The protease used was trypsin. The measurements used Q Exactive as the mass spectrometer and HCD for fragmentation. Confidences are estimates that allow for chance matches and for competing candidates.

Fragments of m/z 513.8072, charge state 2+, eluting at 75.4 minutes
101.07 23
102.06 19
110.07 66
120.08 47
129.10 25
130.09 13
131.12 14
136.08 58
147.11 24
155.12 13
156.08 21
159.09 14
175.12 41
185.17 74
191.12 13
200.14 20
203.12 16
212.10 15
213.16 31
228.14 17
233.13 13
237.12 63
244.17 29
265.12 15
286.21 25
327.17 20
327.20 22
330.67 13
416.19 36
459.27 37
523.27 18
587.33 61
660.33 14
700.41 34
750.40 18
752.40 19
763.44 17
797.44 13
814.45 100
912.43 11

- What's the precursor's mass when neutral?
  1025.600 Da, obtained as 2 × (m/z − 1.00728).

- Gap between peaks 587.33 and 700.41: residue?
  The interval measures 113.08 and matches leucine or isoleucine (L/I), residue mass 113.08.

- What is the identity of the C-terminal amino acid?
  Arginine (R).

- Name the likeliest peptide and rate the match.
  VLNIQGVQR [secure]

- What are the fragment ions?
  imm. Q (101.07), y1 (175.12), a2 (185.17), b2 (213.16), b3 (327.20), y4 (459.27), y5 (587.33), y6 (700.41), y7-NH3 (797.44), y7 (814.45)

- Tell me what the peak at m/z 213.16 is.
  Ion: b2. m/z: 213.16. Corresponds to the first 2 residues (VL), charge 1+.

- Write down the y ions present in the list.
  y1, y4, y5, y6 and y7.

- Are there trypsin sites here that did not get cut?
  None were missed.